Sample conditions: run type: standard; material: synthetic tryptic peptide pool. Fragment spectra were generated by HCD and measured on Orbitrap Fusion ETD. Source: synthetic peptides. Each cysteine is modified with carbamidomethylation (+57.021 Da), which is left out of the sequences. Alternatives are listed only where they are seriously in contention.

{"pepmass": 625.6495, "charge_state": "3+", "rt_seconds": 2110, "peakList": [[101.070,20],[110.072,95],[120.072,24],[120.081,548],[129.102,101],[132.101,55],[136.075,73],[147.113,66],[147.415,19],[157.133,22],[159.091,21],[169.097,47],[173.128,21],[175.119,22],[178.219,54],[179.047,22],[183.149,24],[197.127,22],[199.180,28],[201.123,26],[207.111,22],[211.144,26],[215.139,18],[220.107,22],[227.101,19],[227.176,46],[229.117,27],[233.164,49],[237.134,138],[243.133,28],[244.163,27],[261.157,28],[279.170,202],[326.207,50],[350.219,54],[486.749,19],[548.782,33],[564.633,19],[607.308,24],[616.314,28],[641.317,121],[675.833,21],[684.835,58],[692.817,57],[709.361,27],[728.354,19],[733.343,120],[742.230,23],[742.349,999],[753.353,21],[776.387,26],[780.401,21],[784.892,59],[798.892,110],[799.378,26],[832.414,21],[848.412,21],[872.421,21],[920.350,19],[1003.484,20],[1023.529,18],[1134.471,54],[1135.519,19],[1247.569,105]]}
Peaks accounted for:
y1 +L	132.101
y2 +F	279.170
b2 +VH	237.134
b3 +I	350.219
b9++	548.782
b11++ +AN	641.317
b12++ +S	684.835
b13++ +D	742.349
b14++ +I	798.892
b15++ +F	872.421
y2-H2O	261.157
b12-H2O++	675.833
b13-H2O++	733.343
int IT-H2O	197.127
int DI-CO	201.123
int IT	215.139
int DI	229.117
immonium H	110.072
immonium F	120.081
Best hit: VHITLHHEEANSDIFL (confidence 99%)
Modified residues: none
Elemental formula: C84H127N23O26
Theoretical neutral mass: 1873.9323 Da
Precursor mass error: -3.0 ppm
Explained intensity: 64%
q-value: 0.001
Order not shown by the fragments: V1-H2, T4-E9, A10-N11